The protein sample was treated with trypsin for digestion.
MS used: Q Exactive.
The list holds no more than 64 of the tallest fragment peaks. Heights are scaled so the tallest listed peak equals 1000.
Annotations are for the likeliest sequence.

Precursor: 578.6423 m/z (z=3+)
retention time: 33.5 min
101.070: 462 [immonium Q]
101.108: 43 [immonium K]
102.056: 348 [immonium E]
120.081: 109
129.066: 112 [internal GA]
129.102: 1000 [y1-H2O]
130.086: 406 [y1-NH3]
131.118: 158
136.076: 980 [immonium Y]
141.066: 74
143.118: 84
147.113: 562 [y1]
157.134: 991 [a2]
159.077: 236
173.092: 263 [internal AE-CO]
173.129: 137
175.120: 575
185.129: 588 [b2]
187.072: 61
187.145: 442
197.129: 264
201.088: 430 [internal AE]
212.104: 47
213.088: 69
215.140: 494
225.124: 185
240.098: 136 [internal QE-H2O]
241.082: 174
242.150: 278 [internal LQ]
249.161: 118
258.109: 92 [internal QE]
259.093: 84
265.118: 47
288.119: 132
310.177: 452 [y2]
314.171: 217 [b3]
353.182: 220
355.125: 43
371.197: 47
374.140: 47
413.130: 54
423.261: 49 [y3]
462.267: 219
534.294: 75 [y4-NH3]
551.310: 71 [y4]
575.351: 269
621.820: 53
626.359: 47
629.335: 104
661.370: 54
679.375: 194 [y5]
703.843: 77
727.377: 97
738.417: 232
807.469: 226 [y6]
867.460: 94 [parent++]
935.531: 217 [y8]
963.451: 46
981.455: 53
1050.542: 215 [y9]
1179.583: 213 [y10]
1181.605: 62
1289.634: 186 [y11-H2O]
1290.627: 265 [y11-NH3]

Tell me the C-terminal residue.
K, lysine.

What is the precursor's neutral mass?
1732.905 Da, obtained as 3 × (m/z − 1.00728).

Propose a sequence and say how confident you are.
IAELQEDGAKQQLYK, near certain

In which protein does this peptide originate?
Pyruvate, phosphate dikinase (HMPREF9195_01616, A0AA87NSD1, Treponema medium), residues 145 to 159.